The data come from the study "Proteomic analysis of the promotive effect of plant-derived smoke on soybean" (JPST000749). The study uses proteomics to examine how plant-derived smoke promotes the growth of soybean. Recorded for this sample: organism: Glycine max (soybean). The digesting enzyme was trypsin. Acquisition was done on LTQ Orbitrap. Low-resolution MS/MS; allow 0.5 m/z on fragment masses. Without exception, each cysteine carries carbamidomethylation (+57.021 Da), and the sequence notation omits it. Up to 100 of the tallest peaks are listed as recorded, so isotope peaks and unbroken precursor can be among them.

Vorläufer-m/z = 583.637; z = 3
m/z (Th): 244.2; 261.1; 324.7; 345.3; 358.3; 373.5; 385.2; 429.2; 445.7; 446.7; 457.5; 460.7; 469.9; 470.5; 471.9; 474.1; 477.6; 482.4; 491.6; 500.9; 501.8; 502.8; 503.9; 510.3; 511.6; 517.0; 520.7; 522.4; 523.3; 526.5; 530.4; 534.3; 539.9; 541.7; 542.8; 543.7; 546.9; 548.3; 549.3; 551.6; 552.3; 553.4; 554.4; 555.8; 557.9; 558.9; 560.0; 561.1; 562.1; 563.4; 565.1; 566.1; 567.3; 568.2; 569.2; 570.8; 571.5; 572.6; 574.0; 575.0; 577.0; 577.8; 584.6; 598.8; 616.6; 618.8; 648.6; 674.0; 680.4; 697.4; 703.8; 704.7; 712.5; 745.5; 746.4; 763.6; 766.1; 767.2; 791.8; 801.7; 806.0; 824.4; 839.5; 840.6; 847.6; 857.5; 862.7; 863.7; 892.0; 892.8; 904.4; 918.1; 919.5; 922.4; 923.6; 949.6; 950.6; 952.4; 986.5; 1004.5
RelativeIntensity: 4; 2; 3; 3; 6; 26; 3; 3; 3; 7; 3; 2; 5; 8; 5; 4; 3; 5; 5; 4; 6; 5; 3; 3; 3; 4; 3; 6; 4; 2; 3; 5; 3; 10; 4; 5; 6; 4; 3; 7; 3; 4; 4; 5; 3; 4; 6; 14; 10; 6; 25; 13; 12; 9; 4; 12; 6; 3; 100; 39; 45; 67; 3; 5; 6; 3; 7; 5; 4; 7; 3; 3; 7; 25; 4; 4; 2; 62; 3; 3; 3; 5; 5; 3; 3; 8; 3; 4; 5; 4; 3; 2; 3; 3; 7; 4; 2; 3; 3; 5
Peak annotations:
373.5 → y(7)^2+
577.8 → p-H2O^3+
745.5 → y(7)
746.4 → y(7) iso1
767.2 → y(14)^2+
857.5 → b(8)
1004.5 → b(9)
Peptide: TDGENVLQFPPPHVAK
Match confidence: very high
Could also be: none in contention
Modified residues: none
Formula: C79H121N21O24
Calculated monoisotopic mass: 1747.8893 Da
Explained intensity: 24%
Bonds covered: 3 of 15
Order not shown by the fragments: T1-D2, G3-Q8, P10-K16